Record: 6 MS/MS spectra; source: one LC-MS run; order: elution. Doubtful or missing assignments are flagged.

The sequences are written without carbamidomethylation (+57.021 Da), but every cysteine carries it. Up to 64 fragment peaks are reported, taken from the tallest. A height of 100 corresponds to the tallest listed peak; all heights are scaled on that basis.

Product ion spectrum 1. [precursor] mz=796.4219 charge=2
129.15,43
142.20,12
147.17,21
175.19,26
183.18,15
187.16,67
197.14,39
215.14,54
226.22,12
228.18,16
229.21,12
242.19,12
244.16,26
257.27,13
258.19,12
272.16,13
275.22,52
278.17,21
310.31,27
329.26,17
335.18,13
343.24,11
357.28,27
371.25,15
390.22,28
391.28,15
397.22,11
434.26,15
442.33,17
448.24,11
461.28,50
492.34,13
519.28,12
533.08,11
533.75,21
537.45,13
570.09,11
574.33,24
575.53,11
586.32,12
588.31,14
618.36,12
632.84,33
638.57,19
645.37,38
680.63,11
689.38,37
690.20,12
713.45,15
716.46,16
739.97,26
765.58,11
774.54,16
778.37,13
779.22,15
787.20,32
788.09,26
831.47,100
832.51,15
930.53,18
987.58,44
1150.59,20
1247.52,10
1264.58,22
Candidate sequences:
#1 ITLNM[+31.9898]GVGEAIADKK 90%
Assignments:
- y1, 147.17
- y2, 275.22
- y3, 390.22
- y4, 461.28
- y5, 574.33
- y6, 645.37
- y7, 774.54
- y8, 831.47
- y9, 930.53
- y10, 987.58
- y11, 1150.59
- y12, 1264.58
- y12^2, 632.84
- y13^2, 689.38
- y14^2, 739.97
- b2, 215.14
- b4, 442.33
- y1-18, 129.15
- y2-18, 257.27
- b2-18, 197.14
- b3-18, 310.31
- b5-17, 588.31
- a2, 187.16
- p-18^2, 787.20
- y5 M+1, 575.53
- y8 M+1, 832.51

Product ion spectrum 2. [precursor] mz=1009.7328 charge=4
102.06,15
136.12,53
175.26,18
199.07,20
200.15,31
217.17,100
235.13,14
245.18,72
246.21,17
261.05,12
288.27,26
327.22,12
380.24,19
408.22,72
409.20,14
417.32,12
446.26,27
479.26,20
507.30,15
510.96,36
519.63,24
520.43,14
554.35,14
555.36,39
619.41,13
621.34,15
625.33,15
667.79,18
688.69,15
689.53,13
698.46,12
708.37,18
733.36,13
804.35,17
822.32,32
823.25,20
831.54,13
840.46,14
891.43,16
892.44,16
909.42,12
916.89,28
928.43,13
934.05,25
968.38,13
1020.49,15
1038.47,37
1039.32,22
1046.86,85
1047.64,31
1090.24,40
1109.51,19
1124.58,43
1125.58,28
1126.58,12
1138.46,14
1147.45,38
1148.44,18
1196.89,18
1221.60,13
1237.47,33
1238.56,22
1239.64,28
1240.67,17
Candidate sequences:
#1 YPTAGSSSASEAQPFYVNSPYGITLAHN[+0.9840]GNLTNAHELR 75%
#2 PYTAGSSSASEAQPFYVNSPYGITLAHN[+0.9840]GNLTNAHELR 10%
#3 YPTAGSSSASEAQPFYVNSPYGITLAHNGN[+0.9840]LTNAHELR 5%
Assignments, taking the likeliest candidate:
- y1, 175.26
- y2, 288.27
- y3, 417.32
- y4, 554.35
- y5, 625.33
- y7, 840.46
- y10, 1124.58
- y11, 1239.64
- y15^2, 831.54
- y19^2, 1046.86
- y20^2, 1090.24
- y21^2, 1147.45
- y22^2, 1196.89
- y25^3, 934.05
- b2, 261.05
- b4^2, 217.17
- b9, 822.32
- b10, 909.42
- b11, 1038.47
- b12, 1109.51
- b12^2, 555.36
- b13, 1237.47
- y11-18, 1221.60
- b8-18, 733.36
- b9-18, 804.35
- b10-18, 891.43
- b11-18, 1020.49
- imm. Y, 136.12
- b9 M+1, 823.25
- b11 M+1, 1039.32
- y10 M+1, 1125.58
- y11 M+1, 1240.67

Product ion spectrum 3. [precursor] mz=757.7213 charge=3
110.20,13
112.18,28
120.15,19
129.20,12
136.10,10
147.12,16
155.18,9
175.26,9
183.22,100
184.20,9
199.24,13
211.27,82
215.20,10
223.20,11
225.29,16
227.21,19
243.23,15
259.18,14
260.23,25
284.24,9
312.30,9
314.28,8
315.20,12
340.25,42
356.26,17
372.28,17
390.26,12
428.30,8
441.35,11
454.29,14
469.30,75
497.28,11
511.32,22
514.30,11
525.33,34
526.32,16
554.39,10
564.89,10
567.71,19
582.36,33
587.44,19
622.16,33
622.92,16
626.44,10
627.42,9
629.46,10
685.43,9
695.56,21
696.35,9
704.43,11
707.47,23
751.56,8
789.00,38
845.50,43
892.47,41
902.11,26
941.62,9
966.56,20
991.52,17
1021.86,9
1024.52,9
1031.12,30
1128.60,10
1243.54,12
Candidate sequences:
#1 [+26.0157]-LAEEIIYGVEHVSTGASNDIK 90%
Assignments:
- y1, 147.12
- y2, 260.23
- y7, 704.43
- y9, 892.47
- y10, 991.52
- y11, 1128.60
- y11^2, 564.89
- y12^2, 629.46
- y14^2, 707.47
- y15^2, 789.00
- y16^2, 845.50
- y17^2, 902.11
- y18^2, 966.56
- y19^2, 1031.12
- b2, 211.27
- b3, 340.25
- b4, 469.30
- b5, 582.36
- b6, 695.56
- y1-18, 129.20
- y2-17, 243.23
- a1, 112.18
- a2, 183.22
- a3, 312.30
- a5, 554.39
- imm. H, 110.20
- imm. Y, 136.10

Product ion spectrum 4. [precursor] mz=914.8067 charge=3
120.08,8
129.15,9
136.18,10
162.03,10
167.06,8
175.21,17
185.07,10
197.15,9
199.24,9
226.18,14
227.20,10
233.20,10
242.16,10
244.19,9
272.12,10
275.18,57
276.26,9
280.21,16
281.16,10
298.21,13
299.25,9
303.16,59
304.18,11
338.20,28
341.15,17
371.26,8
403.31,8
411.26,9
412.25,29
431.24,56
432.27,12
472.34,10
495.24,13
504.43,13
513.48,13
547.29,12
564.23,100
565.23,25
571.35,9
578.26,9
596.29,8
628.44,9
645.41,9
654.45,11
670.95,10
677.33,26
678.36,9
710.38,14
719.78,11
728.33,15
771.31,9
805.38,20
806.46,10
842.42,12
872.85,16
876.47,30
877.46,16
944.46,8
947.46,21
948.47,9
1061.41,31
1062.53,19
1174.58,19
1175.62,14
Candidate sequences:
#1 [+26.0157]-LYQPQDATTNPSLILNAAQIPEYR 90%
Assignments:
- y1, 175.21
- y2, 338.20
- y4, 564.23
- y5, 677.33
- y6, 805.38
- y7, 876.47
- y8, 947.46
- y9, 1061.41
- y10, 1174.58
- b2, 303.16
- b3, 431.24
- b6, 771.31
- b7, 842.42
- b13^2, 728.33
- a2, 275.18
- y6^2 or a3, 403.31
- imm. Y, 136.18
- b3 M+1, 432.27
- y4 M+1, 565.23
- y5 M+1, 678.36
- y6 M+1, 806.46
- y7 M+1, 877.46
- y8 M+1, 948.47
- y9 M+1, 1062.53
- y10 M+1, 1175.62

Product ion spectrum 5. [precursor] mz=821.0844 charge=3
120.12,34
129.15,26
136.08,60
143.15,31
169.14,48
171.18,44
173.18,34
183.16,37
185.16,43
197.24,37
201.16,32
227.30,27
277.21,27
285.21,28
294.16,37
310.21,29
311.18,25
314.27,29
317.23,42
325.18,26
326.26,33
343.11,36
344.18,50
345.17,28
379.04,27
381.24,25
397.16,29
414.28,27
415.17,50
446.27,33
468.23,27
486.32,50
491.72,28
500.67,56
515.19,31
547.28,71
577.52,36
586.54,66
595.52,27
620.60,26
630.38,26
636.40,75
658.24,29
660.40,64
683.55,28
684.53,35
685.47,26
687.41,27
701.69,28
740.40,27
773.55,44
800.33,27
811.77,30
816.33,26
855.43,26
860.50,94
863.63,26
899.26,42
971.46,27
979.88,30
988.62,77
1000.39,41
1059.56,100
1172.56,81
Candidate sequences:
#1 [+43.0058]-ANDAAGDGTTTATVLAQSIITEGLK 60%
Assignments:
- y3, 317.23
- y4, 446.27
- y5, 547.28
- y6, 660.40
- y7, 773.55
- y8, 860.50
- y9, 988.62
- y11, 1172.56
- y12^2, 636.40
- b3, 344.18
- b4, 415.17
- b5, 486.32
- b7, 658.24
- b9, 816.33
- b15^2, 701.69
- y1-18, 129.15
- y9-17, 971.46
- b4-18, 397.16
- b5-18, 468.23
- b11-18, 1000.39
- a2, 201.16
- y10 or y22^2, 1059.56

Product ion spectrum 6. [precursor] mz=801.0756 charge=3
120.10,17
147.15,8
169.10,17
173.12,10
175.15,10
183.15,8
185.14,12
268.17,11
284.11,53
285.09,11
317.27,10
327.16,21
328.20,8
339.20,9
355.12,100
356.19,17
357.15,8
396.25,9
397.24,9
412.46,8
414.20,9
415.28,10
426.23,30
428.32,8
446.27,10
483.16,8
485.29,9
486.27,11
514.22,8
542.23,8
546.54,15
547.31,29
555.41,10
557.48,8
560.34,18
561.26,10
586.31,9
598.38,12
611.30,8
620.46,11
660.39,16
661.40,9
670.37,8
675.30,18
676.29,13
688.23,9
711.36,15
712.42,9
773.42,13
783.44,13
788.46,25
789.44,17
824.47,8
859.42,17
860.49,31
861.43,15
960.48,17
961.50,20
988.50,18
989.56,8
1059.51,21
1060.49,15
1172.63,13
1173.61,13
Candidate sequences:
#1 AN[-17.0265]DAAGDGTTTATVLAQSIITEGLK 70%
Assignments:
- y1, 147.15
- y3, 317.27
- y4, 446.27
- y5, 547.31
- y6, 660.39
- y8, 860.49
- y11, 1172.63
- y19^2, 960.48
- b2, 169.10
- b3, 284.11
- b4, 355.12
- b5, 426.23
- b6, 483.16
- a4, 327.16
- y7 or y15^2, 773.42
- y9 or y20^2, 988.50
- y10 or y22^2, 1059.51
- b4 M+1, 356.19
- y6 M+1, 661.40
- y8 M+1, 861.43

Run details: Recorded for this sample: organism: Salmonella enterica serovar Typhimurium; material: cells; medium: M9CA medium with glucose. The enzyme used for digestion was trypsin. Run on Orbitrap Fusion Lumos. Fragments were measured at unit resolution, so match them within 0.5 m/z.